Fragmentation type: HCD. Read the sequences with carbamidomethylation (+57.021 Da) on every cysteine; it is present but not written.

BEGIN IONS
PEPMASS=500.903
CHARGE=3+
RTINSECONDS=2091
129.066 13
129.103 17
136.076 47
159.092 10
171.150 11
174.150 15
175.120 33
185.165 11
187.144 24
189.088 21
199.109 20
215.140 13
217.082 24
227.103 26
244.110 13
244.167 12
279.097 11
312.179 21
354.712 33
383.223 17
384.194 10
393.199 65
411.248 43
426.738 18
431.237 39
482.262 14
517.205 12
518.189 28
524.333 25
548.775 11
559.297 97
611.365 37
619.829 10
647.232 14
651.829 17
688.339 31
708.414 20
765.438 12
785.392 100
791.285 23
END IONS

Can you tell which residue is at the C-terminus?
R, that is, arginine.

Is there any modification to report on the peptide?
No.

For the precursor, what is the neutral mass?
Computed: 1499.687 Da. Method: (m/z − 1.00728) × 3.

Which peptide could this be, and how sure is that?
SEGWGAQPEGAGAQR (confidence 99%)

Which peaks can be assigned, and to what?
175.120 y(1); 431.237 y(4); 559.297 y(6); 688.339 y(7); 785.392 y(8); 393.199 y(8)++; 217.082 b(2); 517.205 b(5); 384.194 y(8)-H2O++; 189.088 a(2); 129.066 GA internal; 199.109 PE-CO internal; 227.103 PE internal; 244.110 GW internal; 159.092 immonium W